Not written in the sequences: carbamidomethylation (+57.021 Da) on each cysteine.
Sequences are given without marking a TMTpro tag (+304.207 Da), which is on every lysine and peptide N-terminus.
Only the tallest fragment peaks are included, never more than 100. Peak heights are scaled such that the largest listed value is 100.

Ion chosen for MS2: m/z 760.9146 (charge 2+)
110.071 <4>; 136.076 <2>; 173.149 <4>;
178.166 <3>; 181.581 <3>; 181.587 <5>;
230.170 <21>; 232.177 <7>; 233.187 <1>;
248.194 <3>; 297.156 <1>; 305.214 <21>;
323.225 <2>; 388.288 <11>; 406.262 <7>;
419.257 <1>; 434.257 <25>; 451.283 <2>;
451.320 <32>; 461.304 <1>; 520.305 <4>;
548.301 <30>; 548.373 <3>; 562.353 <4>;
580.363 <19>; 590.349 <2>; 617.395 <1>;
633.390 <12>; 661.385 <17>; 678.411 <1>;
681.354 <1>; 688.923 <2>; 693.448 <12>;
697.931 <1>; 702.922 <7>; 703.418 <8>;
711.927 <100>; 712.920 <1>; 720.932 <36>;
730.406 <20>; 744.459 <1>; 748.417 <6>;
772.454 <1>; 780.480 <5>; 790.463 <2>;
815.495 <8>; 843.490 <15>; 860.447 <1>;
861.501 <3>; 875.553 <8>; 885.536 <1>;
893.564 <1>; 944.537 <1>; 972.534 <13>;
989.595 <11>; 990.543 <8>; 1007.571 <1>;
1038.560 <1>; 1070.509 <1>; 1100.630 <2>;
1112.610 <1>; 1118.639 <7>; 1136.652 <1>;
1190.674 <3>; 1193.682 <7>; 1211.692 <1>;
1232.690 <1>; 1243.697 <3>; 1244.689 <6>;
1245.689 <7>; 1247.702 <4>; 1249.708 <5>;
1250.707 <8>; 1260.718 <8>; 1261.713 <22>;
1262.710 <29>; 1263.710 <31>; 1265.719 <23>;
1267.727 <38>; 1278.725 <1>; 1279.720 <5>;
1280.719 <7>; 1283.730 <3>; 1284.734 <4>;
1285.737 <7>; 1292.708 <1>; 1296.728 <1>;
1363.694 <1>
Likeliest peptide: ENIS[Phospho]IEK
Probability: 0.99
Modified residues: phosphorylation on S4
Matched intensity: 46%
Backbone bonds with an ion: 6 of 6
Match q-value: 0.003
Measured neutral mass: 1519.815 Da
Explained peaks: 451.320 [y(1)]; 580.363 [y(2)]; 693.448 [y(3)]; 860.447 [y(4)]; 434.257 [b(1)]; 548.301 [b(2)]; 661.385 [b(3)]; 1070.509 [b(6)]; 562.353 [y(2)-H2O]; 875.553 [y(5)-H3PO4]; 989.595 [y(6)-H3PO4]; 730.406 [b(4)-H3PO4]; 843.490 [b(5)-H3PO4]; 972.534 [b(6)-H3PO4]; 406.262 [a(1)]; 520.305 [a(2)]; 633.390 [a(3)]; 711.927 [parent-H3PO4++]; 305.214 [intact tag]

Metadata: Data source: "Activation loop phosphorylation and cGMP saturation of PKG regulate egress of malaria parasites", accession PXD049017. The analysed material came from Plasmodium falciparum 3D7. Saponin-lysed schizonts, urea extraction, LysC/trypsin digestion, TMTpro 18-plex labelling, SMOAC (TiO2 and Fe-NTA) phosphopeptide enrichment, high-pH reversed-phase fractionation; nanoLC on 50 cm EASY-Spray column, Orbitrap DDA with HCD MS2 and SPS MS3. Recorded for this sample: strain: 3D7; material: schizonts; treatment: compound 2 for 2 h then washout for 15 min; extract: phosphopeptides (SMOAC TiO2 and Fe-NTA), high pH reversed-phase fraction; tmt mix: PKG-GFP control, pkg T695A and pkg T695E lines (rapamycin treated), 3 biological x 2 technical replicates; fraction: 4. The sample was digested using trypsin. Setup: Orbitrap Eclipse, HCD.